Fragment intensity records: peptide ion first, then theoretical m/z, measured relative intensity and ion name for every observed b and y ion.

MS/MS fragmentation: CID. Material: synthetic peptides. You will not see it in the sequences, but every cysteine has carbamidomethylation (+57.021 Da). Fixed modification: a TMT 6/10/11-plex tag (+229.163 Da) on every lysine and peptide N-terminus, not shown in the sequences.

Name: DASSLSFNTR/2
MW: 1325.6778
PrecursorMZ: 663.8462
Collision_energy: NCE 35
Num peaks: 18
276.1666 6 y2
312.6586 2 y5^2
345.1971 66 b1
390.2096 5 y3
416.2343 26 b2
503.2663 28 b3
537.2780 12 y4
590.2983 38 b4
624.3100 33 y5
703.3824 44 b5
737.3940 18 y6
790.4144 65 b6
824.4261 27 y7
911.4581 45 y8
937.4828 26 b7
982.4952 100 y9
1051.5258 37 b8
1152.5735 24 b9

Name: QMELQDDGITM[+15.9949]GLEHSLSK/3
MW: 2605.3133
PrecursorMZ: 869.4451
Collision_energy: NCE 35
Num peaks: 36
358.2288 11 b1
376.2757 56 y1
400.7450 17 y5^2
463.3078 44 y2
465.2663 6 y6^2
489.2693 17 b2
550.3191 17 y8^2
576.3918 50 y3
618.3119 33 b3
623.8368 11 y9^2
663.4238 100 y4
674.3606 22 y10^2
731.3959 28 b4
759.4134 72 y12^2
800.4828 67 y5
816.9269 39 y13^2
859.4545 22 b5
929.5254 39 y6
938.4696 11 y15^2
972.4556 39 b15^2
974.4814 56 b6
995.0117 11 y16^2
1015.9717 22 b16^2
1042.6094 11 y7
1059.5330 11 y17^2
1072.5137 22 b17^2
1089.5084 72 b7
1099.6309 28 y8
1116.0297 22 b18^2
1125.0532 11 y18^2
1146.5299 28 b8
1259.6139 39 b9
1360.6616 11 b10
1507.6970 11 b11
1564.7185 6 b12
1806.8451 6 b14

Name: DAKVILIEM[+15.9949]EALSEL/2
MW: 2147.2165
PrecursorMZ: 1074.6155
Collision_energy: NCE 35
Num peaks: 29
345.1971 7 b1
416.2343 2 b2
461.2606 2 y4
606.4100 9 b7^2
661.3403 1 y6
670.9313 15 b8^2
744.4490 7 b9^2
773.4922 5 b3
808.3757 3 y7
808.9703 36 b10^2
844.4889 100 b11^2
867.0020 3 y13^2
872.5605 12 b4
901.0309 84 b12^2
902.5206 10 y14^2
937.4183 7 y8
944.5469 50 b13^2
985.6447 17 b5
1009.0682 27 b14^2
1050.5023 5 y9
1098.7288 15 b6
1163.5864 2 y10
1211.8127 26 b7
1340.8553 8 b8
1375.7389 1 y12
1487.8907 2 b9
1616.9333 2 b10
1687.9705 3 b11
1804.0339 2 y14

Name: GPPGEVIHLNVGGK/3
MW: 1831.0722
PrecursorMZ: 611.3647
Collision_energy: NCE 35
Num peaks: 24
287.1917 1 b1
376.2757 4 y1
384.2444 4 b2
433.2972 18 y2
477.2901 31 y7^2
490.3187 100 y3
508.7899 92 b8^2
533.8322 5 y8^2
538.3187 2 b4
565.3320 73 b9^2
583.3664 12 y9^2
589.3871 32 y4
622.3535 65 b10^2
667.3613 21 b5
671.8876 94 b11^2
700.3984 14 b12^2
703.4300 89 y5
728.9091 5 b13^2
766.4297 25 b6
773.4512 5 y13^2
816.5141 41 y6
879.5137 60 b7
953.5730 7 y7
1016.5726 4 b8

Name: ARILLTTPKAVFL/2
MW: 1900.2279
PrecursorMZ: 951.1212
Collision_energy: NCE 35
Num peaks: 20
457.3084 5 b2
553.3445 2 y8^2
570.3925 2 b3
666.4286 4 y10^2
683.4766 4 b4
726.9869 32 b9^2
762.5055 81 b10^2
796.5606 5 b5
801.0212 3 y12^2
806.5338 3 y5
812.0397 100 b11^2
885.5739 66 b12^2
897.6083 4 b6
903.5865 21 y6
998.6560 8 b7
1004.6342 6 y7
1105.6819 7 y8
1218.7659 5 y9
1331.8500 4 y10
1444.9341 3 y11

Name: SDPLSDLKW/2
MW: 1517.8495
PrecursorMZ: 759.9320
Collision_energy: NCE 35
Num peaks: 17
317.2022 7 b1
432.2292 100 b2
529.2819 2 b3
544.3211 1 y7^2
562.3550 7 y2
601.8346 5 y8^2
642.3660 7 b4
657.8871 53 b8^2
675.4391 41 y3
729.3980 14 b5
790.4661 5 y4
844.4250 35 b6
877.4981 7 y5
957.5090 4 b7
990.5822 2 y6
1087.6349 90 y7
1202.6619 4 y8

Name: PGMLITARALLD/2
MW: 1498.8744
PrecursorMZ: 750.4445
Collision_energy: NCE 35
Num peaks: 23
247.1288 1 y2
327.2230 1 b1
380.2216 3 y7^2
384.2444 29 b2
436.7636 2 y8^2
493.3057 2 y9^2
515.2849 68 b3
535.3231 3 b8^2
558.8259 8 y10^2
587.3511 20 y5
627.3837 14 b10^2
628.3690 100 b4
658.3882 23 y6
683.9257 92 b11^2
759.4359 40 y7
842.5007 33 b6
872.5200 67 y8
913.5378 35 b7
985.6041 95 y9
1069.6389 3 b8
1116.6445 20 y10
1173.6660 26 y11
1253.7601 2 b10

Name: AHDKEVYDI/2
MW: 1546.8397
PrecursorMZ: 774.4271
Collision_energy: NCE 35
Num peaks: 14
301.2073 3 b1
410.1922 1 y3
438.2662 2 b2
455.7792 4 b4^2
520.3005 10 b5^2
553.2932 25 b3
555.7977 4 y7^2
569.8347 20 b6^2
624.3271 2 y8^2
651.3663 21 b7^2
708.8798 100 b8^2
995.5611 17 y6
1110.5880 3 y7
1247.6470 3 y8

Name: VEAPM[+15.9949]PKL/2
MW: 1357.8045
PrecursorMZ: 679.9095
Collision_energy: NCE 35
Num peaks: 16
329.2386 27 b1
415.7540 4 y5^2
451.2726 3 y6^2
458.2812 63 b2
489.3598 11 y2
515.7939 4 y7^2
529.3184 100 b3
586.4125 42 y3
614.3622 96 b7^2
626.3711 9 b4
733.4479 3 y4
773.4065 21 b5
830.5007 59 y5
870.4592 9 b6
901.5378 33 y6
1030.5804 24 y7

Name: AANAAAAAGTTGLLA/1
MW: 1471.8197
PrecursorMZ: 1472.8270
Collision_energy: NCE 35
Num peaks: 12
486.2874 11 b3
557.3245 14 b4
628.3616 29 b5
699.3987 38 b6
770.4358 48 b7
841.4730 45 b8
898.4944 19 b9
999.5421 23 b10
1100.5897 15 b11
1157.6112 26 b12
1270.6953 88 b13
1383.7793 100 b14